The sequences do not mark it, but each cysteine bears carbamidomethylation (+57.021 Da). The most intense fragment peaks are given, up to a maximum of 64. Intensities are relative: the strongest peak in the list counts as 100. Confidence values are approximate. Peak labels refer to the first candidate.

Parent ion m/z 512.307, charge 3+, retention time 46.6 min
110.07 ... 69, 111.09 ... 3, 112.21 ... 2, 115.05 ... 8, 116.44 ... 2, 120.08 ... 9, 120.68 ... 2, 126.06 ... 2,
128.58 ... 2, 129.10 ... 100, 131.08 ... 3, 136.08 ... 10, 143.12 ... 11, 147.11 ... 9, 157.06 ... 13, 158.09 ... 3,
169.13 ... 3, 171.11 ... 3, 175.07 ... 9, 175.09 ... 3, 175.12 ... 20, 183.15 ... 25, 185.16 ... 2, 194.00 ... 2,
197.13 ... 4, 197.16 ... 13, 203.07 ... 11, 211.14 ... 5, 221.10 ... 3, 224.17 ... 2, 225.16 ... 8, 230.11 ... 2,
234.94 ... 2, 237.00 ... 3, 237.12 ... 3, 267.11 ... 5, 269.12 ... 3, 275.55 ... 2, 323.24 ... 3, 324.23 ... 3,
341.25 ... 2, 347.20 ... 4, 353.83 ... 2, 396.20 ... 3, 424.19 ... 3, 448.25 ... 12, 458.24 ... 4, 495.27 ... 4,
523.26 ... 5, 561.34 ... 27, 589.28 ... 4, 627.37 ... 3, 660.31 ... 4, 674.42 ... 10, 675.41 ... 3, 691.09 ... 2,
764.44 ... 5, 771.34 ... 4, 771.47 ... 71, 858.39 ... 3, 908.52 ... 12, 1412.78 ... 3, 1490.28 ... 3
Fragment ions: y7 771.47, imm. H 110.07, y5 561.34, internal PL-CO 183.15, y1 175.12, y4 448.25, y8 908.52, y6 674.42, b2-NH3 225.16, b7 764.44, internal PL 211.14, y3 347.20, b3-NH3 324.23, y1-NH3 158.09, b3-H2O 323.24, b6 627.37, b2-H2O 224.17, internal TQ 230.11, b3 341.25
Hits:
1. KLVGTQHPLLTTAR (very strong, 99%)
Mods: none
Formula: C68H119N21O19
Share of listed intensity explained: 49%
Species: Homo sapiens
Observed mass: 1533.899 Da

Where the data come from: The sample was sourced from Homo sapiens. The sample: material: cultured cells; fraction: HILIC fraction 12. Digestion of the proteins employed trypsin. The fragments were produced by HCD.